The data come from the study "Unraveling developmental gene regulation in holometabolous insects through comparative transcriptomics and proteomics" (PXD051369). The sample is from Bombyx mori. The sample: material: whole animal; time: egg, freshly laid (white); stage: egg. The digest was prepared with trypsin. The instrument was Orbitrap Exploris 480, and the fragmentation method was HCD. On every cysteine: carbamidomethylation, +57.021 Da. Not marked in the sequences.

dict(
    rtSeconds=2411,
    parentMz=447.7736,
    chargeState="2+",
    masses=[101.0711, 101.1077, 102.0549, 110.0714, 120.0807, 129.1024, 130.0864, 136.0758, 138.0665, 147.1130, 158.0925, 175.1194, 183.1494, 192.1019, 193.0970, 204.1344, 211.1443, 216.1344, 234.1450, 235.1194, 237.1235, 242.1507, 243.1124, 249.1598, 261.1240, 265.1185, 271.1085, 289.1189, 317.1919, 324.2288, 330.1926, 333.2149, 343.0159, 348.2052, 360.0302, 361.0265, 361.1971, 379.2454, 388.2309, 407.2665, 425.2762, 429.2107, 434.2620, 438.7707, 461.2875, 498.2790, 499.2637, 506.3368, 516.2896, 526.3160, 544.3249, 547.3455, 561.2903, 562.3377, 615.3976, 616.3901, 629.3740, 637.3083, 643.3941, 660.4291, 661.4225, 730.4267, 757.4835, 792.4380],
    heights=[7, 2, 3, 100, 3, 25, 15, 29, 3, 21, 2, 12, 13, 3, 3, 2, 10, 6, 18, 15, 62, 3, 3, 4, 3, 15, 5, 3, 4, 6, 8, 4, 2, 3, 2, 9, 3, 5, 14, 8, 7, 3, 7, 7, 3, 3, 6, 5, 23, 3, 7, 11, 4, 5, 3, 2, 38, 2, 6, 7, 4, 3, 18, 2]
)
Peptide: HPILTVSK 99%
Formula: C41H71N11O11 | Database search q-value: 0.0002 | Protein match: AAA+ ATPase domain-containing protein (A0A8R2QVU5) | Precursor neutral mass: 893.533 Da
Ion assignments: 147.1130 y(1); 234.1450 y(2); 333.2149 y(3); 434.2620 y(4); 547.3455 y(5); 660.4291 y(6); 757.4835 y(7); 379.2454 y(7)^2+; 235.1194 b(2); 348.2052 b(3); 461.2875 b(4); 562.3377 b(5); 129.1024 y(1)-18; 130.0864 y(1)-17; 216.1344 y(2)-18; 330.1926 b(3)-18; 544.3249 b(5)-18; 643.3941 b(6)-18; 730.4267 b(7)-18; 438.7707 precursor-18^2+; 183.1494 internal PI-28; 211.1443 internal PI; 324.2288 internal PIL; 425.2762 internal PILT; 101.1077 immonium K; 110.0714 immonium H
Likely interfering peptide: TYLQAAAR (2+), giving 175.1194 y(1); 265.1185 b(2); 317.1919 y(3); 388.2309 y(4); 516.2896 y(5); 629.3740 y(6); 792.4380 y(7)